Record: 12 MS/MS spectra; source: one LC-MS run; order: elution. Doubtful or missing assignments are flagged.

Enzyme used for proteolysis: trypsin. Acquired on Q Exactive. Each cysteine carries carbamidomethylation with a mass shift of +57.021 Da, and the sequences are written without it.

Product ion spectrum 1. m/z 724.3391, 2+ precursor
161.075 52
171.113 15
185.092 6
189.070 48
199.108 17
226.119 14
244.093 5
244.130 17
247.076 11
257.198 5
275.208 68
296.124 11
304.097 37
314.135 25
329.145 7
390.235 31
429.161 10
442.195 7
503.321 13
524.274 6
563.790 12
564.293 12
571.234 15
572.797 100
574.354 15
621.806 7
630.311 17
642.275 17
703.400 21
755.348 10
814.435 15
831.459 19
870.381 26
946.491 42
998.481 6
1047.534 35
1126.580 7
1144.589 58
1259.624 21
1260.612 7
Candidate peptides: no reliable match

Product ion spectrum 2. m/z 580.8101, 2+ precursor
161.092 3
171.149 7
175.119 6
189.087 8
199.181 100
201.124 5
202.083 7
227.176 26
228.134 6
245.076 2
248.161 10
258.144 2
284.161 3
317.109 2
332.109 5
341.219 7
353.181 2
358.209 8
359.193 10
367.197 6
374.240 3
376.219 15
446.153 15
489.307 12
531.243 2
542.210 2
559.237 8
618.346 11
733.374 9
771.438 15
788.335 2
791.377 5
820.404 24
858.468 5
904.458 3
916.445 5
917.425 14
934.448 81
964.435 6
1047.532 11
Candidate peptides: unknown

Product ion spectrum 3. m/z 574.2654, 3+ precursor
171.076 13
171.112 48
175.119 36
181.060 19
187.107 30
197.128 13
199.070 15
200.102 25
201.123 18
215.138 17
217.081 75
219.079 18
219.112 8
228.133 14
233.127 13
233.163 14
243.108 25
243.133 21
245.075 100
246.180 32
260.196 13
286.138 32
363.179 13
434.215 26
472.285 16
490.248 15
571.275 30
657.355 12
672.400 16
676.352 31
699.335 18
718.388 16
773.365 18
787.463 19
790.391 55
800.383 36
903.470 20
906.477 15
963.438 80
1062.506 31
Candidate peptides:
  VADMNQVYTQHAGMR | 99%
Modifications: none; Chemical formula: C71H113N23O23S2
Fragment matches:
171.076 13 none
171.112 48 b2
175.119 36 y1
181.060 19 none
187.107 30 none
197.128 13 none
199.070 15 none
200.102 25 none
201.123 18 none
215.138 17 none
217.081 75 none
219.079 18 none
219.112 8 none
228.133 14 none
233.127 13 none
233.163 14 none
243.108 25 none
243.133 21 none
245.075 100 none
246.180 32 none
260.196 13 none
286.138 32 b3
363.179 13 y3
434.215 26 y4
472.285 16 none
490.248 15 none
571.275 30 y5
657.355 12 none
672.400 16 none
676.352 31 none
699.335 18 y6
718.388 16 none
773.365 18 none
787.463 19 none
790.391 55 none
800.383 36 y7
903.470 20 none
906.477 15 none
963.438 80 y8
1062.506 31 y9

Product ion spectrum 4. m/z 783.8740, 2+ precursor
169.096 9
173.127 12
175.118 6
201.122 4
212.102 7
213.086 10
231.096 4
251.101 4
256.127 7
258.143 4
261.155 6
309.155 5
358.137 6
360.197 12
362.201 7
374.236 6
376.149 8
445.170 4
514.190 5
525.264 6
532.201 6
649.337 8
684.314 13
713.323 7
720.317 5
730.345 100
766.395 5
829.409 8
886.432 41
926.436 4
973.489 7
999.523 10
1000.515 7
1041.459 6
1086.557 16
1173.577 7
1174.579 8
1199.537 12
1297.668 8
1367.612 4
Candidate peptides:
  ETYSSLGVPAN(+0.98)SNAR | 85%
  anything else | 15%
Modifications: deamidation on N11; Chemical formula: C65H103N19O26
Fragment matches:
169.096 9 int PA
173.127 12 int SL-CO
175.118 6 y1
201.122 4 int SL
212.102 7 none
213.086 10 b2-H2O
231.096 4 b2
251.101 4 int YS
256.127 7 none
258.143 4 int SLG
261.155 6 none
309.155 5 none
358.137 6 none
360.197 12 y3
362.201 7 none
374.236 6 none
376.149 8 b3-H2O
445.170 4 none
514.190 5 none
525.264 6 none
532.201 6 none
649.337 8 none
684.314 13 none
713.323 7 y7-NH3
720.317 5 b7-H2O
730.345 100 y7
766.395 5 none
829.409 8 y8
886.432 41 y9
926.436 4 none
973.489 7 none
999.523 10 y10
1000.515 7 none
1041.459 6 none
1086.557 16 none
1173.577 7 y12
1174.579 8 y12 iso1
1199.537 12 none
1297.668 8 none
1367.612 4 none

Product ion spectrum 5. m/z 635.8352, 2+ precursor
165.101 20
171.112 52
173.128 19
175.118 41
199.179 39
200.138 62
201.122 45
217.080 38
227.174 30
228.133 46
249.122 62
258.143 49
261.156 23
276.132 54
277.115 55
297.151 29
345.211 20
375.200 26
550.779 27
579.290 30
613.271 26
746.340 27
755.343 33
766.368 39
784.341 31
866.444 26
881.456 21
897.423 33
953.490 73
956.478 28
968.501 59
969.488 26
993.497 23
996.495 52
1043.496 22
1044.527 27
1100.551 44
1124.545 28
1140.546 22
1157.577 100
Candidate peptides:
  IGFSEVELVQK plus a sodium ion in place of a proton (+21.982 Da), site not determined | 90%
Fragment matches:
165.101 20 none
171.112 52 b2
173.128 19 none
175.118 41 none
199.179 39 none
200.138 62 none
201.122 45 none
217.080 38 none
227.174 30 none
228.133 46 none
249.122 62 none
258.143 49 y2-NH3
261.156 23 none
276.132 54 none
277.115 55 none
297.151 29 none
345.211 20 none
375.200 26 none
550.779 27 y9++
579.290 30 y10++
613.271 26 none
746.340 27 none
755.343 33 none
766.368 39 none
784.341 31 b7
866.444 26 y7
881.456 21 none
897.423 33 b8
953.490 73 y8
956.478 28 none
968.501 59 a9
969.488 26 none
993.497 23 none
996.495 52 b9
1043.496 22 none
1044.527 27 none
1100.551 44 y9
1124.545 28 b10
1140.546 22 y10-NH3
1157.577 100 y10

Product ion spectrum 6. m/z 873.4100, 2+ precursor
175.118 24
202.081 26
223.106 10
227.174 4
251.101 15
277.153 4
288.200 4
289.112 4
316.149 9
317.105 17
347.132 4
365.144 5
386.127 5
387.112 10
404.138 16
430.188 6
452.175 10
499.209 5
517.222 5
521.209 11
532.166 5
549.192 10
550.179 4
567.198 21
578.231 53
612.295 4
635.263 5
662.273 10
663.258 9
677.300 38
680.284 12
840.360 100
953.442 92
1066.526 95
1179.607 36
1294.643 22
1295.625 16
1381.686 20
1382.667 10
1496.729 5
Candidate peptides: unidentified

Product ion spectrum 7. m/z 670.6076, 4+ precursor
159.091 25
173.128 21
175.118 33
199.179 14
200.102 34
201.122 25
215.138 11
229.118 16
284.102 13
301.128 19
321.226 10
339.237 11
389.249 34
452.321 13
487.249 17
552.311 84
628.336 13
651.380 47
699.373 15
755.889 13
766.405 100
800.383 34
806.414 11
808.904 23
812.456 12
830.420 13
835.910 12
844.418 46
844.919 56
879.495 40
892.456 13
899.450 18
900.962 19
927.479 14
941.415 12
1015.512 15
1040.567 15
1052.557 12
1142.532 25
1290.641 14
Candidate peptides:
  KPIINAGDGTGEHPTQALLDIFTIR as its M+2 isotope | 80%
  anything else | 20%
Fragment matches:
159.091 25 none
173.128 21 none
175.118 33 y1
199.179 14 none
200.102 34 none
201.122 25 none
215.138 11 none
229.118 16 none
284.102 13 none
301.128 19 none
321.226 10 b3-H2O
339.237 11 b3
389.249 34 y3
452.321 13 b4
487.249 17 none
552.311 84 none
628.336 13 none
651.380 47 none
699.373 15 none
755.889 13 none
766.405 100 none
800.383 34 b16-NH3++
806.414 11 none
808.904 23 b16++
812.456 12 none
830.420 13 none
835.910 12 b17-NH3++
844.418 46 b17++
844.919 56 b17++ iso1
879.495 40 none
892.456 13 b18-NH3++
899.450 18 none
900.962 19 b18++
927.479 14 none
941.415 12 none
1015.512 15 none
1040.567 15 none
1052.557 12 none
1142.532 25 none
1290.641 14 b13

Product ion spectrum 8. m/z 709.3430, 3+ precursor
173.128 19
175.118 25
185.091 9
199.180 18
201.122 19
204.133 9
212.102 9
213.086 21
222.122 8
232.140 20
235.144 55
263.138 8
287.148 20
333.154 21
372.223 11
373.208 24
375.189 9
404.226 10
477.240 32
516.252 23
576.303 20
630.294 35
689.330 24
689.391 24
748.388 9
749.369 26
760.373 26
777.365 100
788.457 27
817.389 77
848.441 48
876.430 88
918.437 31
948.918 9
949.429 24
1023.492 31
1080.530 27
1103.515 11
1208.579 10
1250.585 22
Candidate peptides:
  FRPDNFVFGQTGAGNNWAK | 99%
Modifications: none; Chemical formula: C97H136N28O27; Cleavage: one end was not made by the enzyme
Fragment matches:
173.128 19 none
175.118 25 none
185.091 9 int PD-CO
199.180 18 none
201.122 19 y2-NH3
204.133 9 none
212.102 9 none
213.086 21 int PD
222.122 8 none
232.140 20 none
235.144 55 none
263.138 8 none
287.148 20 b2-NH3
333.154 21 int FGQ
372.223 11 none
373.208 24 none
375.189 9 none
404.226 10 y3
477.240 32 none
516.252 23 b4
576.303 20 none
630.294 35 b5
689.330 24 y6
689.391 24 none
748.388 9 none
749.369 26 a6
760.373 26 y7
777.365 100 b6
788.457 27 none
817.389 77 y8
848.441 48 a7
876.430 88 b7
918.437 31 y9
948.918 9 none
949.429 24 none
1023.492 31 b8
1080.530 27 b9
1103.515 11 y11
1208.579 10 b10
1250.585 22 y12

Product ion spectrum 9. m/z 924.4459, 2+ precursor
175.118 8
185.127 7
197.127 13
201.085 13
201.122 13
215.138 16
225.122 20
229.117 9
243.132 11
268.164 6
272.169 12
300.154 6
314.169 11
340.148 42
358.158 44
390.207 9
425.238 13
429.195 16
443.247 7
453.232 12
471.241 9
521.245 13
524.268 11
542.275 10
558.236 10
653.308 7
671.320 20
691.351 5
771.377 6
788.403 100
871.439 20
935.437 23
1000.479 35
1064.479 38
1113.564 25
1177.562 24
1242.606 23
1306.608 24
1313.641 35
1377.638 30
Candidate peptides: none found

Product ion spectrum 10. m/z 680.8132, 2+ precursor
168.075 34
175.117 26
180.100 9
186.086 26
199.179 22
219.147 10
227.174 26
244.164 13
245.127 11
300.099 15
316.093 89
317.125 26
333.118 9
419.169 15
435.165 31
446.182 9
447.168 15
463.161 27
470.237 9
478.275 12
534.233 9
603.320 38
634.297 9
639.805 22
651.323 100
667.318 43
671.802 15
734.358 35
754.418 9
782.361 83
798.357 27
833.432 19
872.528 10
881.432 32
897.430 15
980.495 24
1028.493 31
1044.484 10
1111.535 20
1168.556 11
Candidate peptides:
  QGMYVMPFM(+15.99)AR(+14.02) | 25%
  anything else | 75%
Fragment matches:
168.075 34 b2-H2O
175.117 26 none
180.100 9 none
186.086 26 b2
199.179 22 none
219.147 10 none
227.174 26 none
244.164 13 none
245.127 11 none
300.099 15 b3-NH3
316.093 89 none
317.125 26 b3
333.118 9 none
419.169 15 none
435.165 31 none
446.182 9 none
447.168 15 none
463.161 27 b4-NH3
470.237 9 none
478.275 12 none
534.233 9 none
603.320 38 none
634.297 9 y5-NH3
639.805 22 none
651.323 100 y5
667.318 43 none
671.802 15 precursor-H2O++
734.358 35 none
754.418 9 none
782.361 83 y6
798.357 27 none
833.432 19 none
872.528 10 none
881.432 32 y7
897.430 15 none
980.495 24 y8-CH4SO
1028.493 31 none
1044.484 10 y8
1111.535 20 y9-CH4SO
1168.556 11 y10-CH4SO

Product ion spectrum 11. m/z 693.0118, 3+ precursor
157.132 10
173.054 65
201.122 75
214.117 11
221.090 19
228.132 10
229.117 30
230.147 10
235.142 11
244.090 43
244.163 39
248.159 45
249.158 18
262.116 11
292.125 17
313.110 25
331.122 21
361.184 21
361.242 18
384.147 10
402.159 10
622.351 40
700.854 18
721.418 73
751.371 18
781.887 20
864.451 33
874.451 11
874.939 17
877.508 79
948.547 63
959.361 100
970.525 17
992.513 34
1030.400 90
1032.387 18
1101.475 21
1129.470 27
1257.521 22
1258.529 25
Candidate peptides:
  DGASALYGSDAVAGVVNFITK plus a sodium ion in place of a proton (+21.982 Da), site not determined | 90%
Fragment matches:
157.132 10 none
173.054 65 b2
201.122 75 none
214.117 11 int VN
221.090 19 int YG
228.132 10 int VAG
229.117 30 none
230.147 10 y2-H2O
235.142 11 none
244.090 43 b3
244.163 39 none
248.159 45 y2
249.158 18 none
262.116 11 int NF
292.125 17 none
313.110 25 b4-H2O
331.122 21 b4
361.184 21 int VNF
361.242 18 y3
384.147 10 b5-H2O
402.159 10 b5
622.351 40 y5
700.854 18 none
721.418 73 y6
751.371 18 none
781.887 20 y15++
864.451 33 none
874.451 11 none
874.939 17 none
877.508 79 y8
948.547 63 y9
959.361 100 b10
970.525 17 none
992.513 34 none
1030.400 90 b11
1032.387 18 none
1101.475 21 a12
1129.470 27 b12
1257.521 22 b14
1258.529 25 b14 iso1

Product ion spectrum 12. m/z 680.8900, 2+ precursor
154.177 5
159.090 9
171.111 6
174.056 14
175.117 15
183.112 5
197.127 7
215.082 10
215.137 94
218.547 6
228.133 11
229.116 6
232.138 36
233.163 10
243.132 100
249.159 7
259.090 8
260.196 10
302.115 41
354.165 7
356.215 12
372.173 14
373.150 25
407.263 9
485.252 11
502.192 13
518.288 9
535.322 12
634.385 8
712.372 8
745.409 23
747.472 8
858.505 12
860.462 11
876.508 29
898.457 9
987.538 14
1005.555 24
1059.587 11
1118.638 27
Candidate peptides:
  IELEE(+14.02)VVQFLK | 60%
  anything else | 40%
Fragment matches:
154.177 5 none
159.090 9 none
171.111 6 none
174.056 14 none
175.117 15 none
183.112 5 none
197.127 7 none
215.082 10 none
215.137 94 a2
218.547 6 none
228.133 11 int VQ
229.116 6 none
232.138 36 none
233.163 10 none
243.132 100 b2
249.159 7 none
259.090 8 none
260.196 10 y2
302.115 41 none
354.165 7 int ELE-H2O
356.215 12 b3
372.173 14 int ELE
373.150 25 none
407.263 9 y3
485.252 11 b4
502.192 13 none
518.288 9 y4-NH3
535.322 12 y4
634.385 8 y5
712.372 8 none
745.409 23 none
747.472 8 none
858.505 12 y7-H2O
860.462 11 none
876.508 29 y7
898.457 9 none
987.538 14 y8-H2O
1005.555 24 y8
1059.587 11 none
1118.638 27 y9